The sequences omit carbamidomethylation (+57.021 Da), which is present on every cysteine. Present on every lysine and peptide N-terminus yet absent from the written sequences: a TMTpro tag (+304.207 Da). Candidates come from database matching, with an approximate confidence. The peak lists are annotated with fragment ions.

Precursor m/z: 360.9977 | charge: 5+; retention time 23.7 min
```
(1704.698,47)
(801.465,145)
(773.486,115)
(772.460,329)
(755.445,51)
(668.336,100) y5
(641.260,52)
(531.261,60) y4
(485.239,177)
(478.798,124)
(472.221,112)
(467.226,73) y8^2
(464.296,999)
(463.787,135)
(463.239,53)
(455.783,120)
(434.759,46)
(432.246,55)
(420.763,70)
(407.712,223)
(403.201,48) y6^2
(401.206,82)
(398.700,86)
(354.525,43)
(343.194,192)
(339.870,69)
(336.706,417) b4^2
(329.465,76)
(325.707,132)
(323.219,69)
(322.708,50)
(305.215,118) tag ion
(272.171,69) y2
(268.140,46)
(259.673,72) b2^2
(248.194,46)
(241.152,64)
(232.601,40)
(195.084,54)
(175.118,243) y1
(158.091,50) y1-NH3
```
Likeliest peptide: GRPGPVAGHHQMPR 99%
Mods: only the fixed ones
Elemental formula: C71[13C]7H126N26[15N]2O19S
Precursor mass error: -7.2 ppm
Share of listed intensity explained: 24%
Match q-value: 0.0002
Species: Homo sapiens
Measured neutral mass: 1799.952 Da

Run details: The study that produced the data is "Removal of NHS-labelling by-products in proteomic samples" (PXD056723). Organisms in this study: Homo sapiens and Bos taurus. The sample: strain: Expi293; material: cell line tryptic peptides; treatment: Tris quench. Digestion protease: trypsin. Spectra from Orbitrap Ascend, fragmentation method HCD.